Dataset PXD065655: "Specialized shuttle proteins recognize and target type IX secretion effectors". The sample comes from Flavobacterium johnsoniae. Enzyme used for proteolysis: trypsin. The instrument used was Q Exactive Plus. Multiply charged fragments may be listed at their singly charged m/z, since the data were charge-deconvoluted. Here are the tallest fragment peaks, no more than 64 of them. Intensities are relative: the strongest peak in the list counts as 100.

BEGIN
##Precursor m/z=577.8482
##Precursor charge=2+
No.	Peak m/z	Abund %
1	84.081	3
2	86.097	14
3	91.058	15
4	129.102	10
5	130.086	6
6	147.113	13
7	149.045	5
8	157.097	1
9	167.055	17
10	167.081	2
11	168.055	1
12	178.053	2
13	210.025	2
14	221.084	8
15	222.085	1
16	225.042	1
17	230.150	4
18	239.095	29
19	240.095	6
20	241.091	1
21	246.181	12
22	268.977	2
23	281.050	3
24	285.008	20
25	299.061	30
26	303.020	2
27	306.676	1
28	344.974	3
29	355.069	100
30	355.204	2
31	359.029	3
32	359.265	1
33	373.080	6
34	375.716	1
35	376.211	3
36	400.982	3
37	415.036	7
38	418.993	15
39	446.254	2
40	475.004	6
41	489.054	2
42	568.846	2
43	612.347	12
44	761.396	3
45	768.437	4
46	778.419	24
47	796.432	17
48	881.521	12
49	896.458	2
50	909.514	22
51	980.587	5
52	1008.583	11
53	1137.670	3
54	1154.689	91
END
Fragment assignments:
y(1) 147.113
y(2) 246.181
y(3) 359.265
b(5) 612.347
b(5)^2 306.676
b(6)^2 355.204
b(7) 796.432
b(8) 909.514
b(9) 1008.583
y(1)-H2O 129.102
y(1)-NH3 130.086
b(7)-H2O 778.419
b(8)-H2O^2 446.254
a(7) 768.437
a(8) 881.521
a(9) 980.587
p-H2O^2 568.846
p 1154.689
immonium K-NH3 84.081
immonium L/I 86.097
Best candidate: RIEVNPSIVK [0.99]
Explained intensity: 46% | Bond coverage: 5 of 9 | Observed mass: 1153.682 Da | Stretches of unproven order: R1-N5